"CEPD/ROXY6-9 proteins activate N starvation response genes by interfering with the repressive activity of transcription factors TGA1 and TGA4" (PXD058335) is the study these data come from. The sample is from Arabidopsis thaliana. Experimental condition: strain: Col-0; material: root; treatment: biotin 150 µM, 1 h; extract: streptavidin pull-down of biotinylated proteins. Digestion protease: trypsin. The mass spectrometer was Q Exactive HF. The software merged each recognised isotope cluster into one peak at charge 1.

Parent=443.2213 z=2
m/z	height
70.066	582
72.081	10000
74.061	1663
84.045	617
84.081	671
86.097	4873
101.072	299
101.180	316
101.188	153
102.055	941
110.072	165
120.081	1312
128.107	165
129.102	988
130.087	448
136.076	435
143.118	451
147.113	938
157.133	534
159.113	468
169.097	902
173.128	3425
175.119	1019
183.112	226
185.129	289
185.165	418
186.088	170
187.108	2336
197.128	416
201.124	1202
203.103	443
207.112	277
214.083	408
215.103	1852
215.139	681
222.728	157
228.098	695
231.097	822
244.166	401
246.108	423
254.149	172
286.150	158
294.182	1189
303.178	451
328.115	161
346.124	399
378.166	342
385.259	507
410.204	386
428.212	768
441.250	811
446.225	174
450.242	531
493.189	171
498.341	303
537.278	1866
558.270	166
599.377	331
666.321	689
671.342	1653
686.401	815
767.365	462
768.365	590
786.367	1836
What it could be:
1. VDTEFFK (confidence 98%)
Error: +0.1 ppm; Intensity explained: 49%; Bond coverage: 5 of 6
Annotated peaks: imm V 72.081; a2 187.108; b2 215.103; y6 786.367; imm T 74.061; y5 671.342; imm F 120.081; y2 294.182; y1-18 129.102; imm E 102.055; y1 147.113; y3 441.250; imm K-17 84.081; imm E-18 84.045; y1-17 130.087; internal-DTE 346.124; internal-TEF 378.166; internal-DTE-18 328.115